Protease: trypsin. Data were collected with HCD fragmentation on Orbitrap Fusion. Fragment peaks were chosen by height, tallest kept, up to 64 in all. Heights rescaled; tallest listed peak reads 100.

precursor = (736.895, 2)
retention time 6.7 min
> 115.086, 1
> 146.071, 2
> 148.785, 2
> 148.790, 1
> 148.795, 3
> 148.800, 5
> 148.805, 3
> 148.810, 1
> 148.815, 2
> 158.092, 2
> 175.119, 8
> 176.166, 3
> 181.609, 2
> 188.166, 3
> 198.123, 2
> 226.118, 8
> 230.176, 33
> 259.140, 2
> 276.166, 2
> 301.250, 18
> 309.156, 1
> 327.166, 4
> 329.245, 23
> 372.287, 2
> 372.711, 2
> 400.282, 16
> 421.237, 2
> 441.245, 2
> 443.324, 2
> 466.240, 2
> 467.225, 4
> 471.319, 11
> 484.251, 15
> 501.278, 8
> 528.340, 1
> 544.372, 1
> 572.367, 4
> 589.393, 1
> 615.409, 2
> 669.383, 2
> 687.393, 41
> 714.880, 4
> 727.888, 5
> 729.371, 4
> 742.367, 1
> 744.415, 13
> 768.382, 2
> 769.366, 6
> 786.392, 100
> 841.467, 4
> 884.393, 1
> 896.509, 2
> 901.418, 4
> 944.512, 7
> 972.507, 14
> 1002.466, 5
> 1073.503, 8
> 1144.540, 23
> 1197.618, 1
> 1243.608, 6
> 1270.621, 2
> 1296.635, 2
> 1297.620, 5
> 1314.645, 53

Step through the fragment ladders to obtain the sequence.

A precursor at m/z 736.895 with charge 2+ means a neutral mass of 1471.775 Da.

y ions: C-terminus first, starting mass water plus a proton (19.018):
y1 175.119: +156.101 = R
y2 276.166: +101.047 = T
y4 501.278: +225.112 = possibly P + Q (order not shown)
y6 729.371: +228.093 = possibly D + L/I, or E + V, or M + P, or N + N (order not shown)
y7 786.392: +57.021 = G
y8 901.418: +115.026 = D
y9 1002.466: +101.048 = T
y10 1073.503: +71.037 = A
y11 1144.540: +71.037 = A
From the last y ion up to MH+: 328.24 = V with the terminal +229.16

Reading from the N-terminal end, the b series starts at a proton (1.007):
b1 329.245: +328.238 = V with the terminal +229.16
b2 400.282: +71.037 = A
b3 471.319: +71.037 = A
b4 572.367: +101.048 = T
b5 687.393: +115.026 = D
b6 744.415: +57.022 = G
b7 841.467: +97.052 = P
b8 972.507: +131.040 = M
b10 1197.618: +225.111 = possibly P + Q (order not shown)
MH+ less water exceeds the last b ion by 257.15, corresponding to possibly R + T (order not shown)

Putting the steps together: [+229.1629]-VAATDGPM<225.111>TR. This is not a full sequence.

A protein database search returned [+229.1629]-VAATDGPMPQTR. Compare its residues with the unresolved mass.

225.111 Da is PQ, whose residues add up to 225.111.
The peptide's calculated mass is 1471.766 Da.

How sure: almost certain, 99%
Matched peaks: 158.092 y1-NH3, 175.119 y1, 198.123 internal PQ-CO, 226.118 internal PQ, 259.140 y2-NH3, 276.166 y2, 309.156 internal PQT-H2O, 327.166 internal PQT, 329.245 b1, 372.287 a2, 400.282 b2, 443.324 a3, 471.319 b3, 484.251 y4-NH3, 501.278 y4, 572.367 b4, 669.383 b5-H2O, 687.393 b5, 727.888 precursor-H2O++, 729.371 y6, 744.415 b6, 768.382 y7-H2O, 769.366 y7-NH3, 786.392 y7, 841.467 b7, 884.393 y8-NH3, 901.418 y8, 944.512 a8, 972.507 b8, 1002.466 y9, 1073.503 y10, 1144.540 y11, 1197.618 b10